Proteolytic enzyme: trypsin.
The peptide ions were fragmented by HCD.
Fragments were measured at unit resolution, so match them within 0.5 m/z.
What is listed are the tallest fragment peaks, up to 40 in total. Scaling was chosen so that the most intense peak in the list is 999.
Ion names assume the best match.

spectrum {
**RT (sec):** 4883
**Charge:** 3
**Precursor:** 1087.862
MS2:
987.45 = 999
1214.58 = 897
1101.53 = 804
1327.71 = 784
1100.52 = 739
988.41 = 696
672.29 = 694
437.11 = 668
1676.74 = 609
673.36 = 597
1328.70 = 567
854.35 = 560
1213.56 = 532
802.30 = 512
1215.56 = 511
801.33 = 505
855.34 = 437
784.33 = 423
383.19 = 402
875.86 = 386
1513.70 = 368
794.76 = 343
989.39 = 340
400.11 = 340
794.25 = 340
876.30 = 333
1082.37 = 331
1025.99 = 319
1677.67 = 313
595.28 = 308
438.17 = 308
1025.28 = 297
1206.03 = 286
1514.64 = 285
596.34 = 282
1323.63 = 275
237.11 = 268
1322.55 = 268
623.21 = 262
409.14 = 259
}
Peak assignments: 400.11 y3, 409.14 a4, 437.11 b4, 623.21 b5, 672.29 y7, 794.25 b14²⁺, 801.33 y8, 854.35 b7, 875.86 b15²⁺, 987.45 y9, 988.41 y9+i, 1025.28 b17²⁺, 1100.52 y10, 1213.56 y11
Match: AEVHWC(cam)APSSPVHQYWLLLWEGSGAPQR (prob. 90%)
Formula: C150H213N41O40S | Calculated monoisotopic mass: 3260.5614 Da | Backbone bonds with an ion: 11 of 27 | Order not fixed by the main ion series: A1-H4, C6-A7, P8-Q14, W16-L17, G22-A25, P26-R28